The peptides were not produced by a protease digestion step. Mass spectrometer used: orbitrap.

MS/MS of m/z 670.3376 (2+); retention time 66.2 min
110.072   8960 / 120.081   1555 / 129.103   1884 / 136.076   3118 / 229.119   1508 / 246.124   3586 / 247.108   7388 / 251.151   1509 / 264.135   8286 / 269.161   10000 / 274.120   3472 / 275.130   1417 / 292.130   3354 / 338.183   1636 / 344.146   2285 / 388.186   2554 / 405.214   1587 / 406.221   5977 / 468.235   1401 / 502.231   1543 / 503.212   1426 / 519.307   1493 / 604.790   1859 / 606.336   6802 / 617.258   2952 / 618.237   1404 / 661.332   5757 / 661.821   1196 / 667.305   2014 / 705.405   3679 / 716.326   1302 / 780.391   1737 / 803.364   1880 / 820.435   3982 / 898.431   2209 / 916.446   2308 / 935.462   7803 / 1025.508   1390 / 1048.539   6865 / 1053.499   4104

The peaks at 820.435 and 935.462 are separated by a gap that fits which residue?
Spacing 115.027 -> aspartate (D), residue mass 115.027.

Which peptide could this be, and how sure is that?
QYLDDVSLHHL, 0.99

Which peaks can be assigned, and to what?
immonium H at 110.07 | immonium Y at 136.08 | internal-LD at 229.12 | y2-H2O at 251.15 | a2 at 264.14 | y2 at 269.16 | b2-H2O at 274.12 | b2 at 292.13 | internal-SLH at 338.18 | internal-LDD at 344.15 | b3-NH3 at 388.19 | b3 at 405.21 | y3 at 406.22 | y8 2+ at 468.24 | b4-H2O at 502.23 | b4-NH3 at 503.21 | y4 at 519.31 | b10 2+ at 604.79 | y5 at 606.34 | b5-H2O at 617.26 | b5-NH3 at 618.24 | prec-H2O 2+ at 661.33 | prec-NH3 2+ at 661.82 | y6 at 705.41 | b6-H2O at 716.33 | b7-H2O at 803.36 | y7 at 820.44 | b8-H2O at 916.45 | y8 at 935.46 | y9 at 1048.54 | b9-H2O at 1053.50

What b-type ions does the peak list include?
b2, b3 and b10.

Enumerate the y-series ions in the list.
y2, y3, y4, y5, y6, y7, y8 and y9.

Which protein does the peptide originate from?
Protein MON2 homolog (MON2, Q7Z3U7), residues 758 to 768.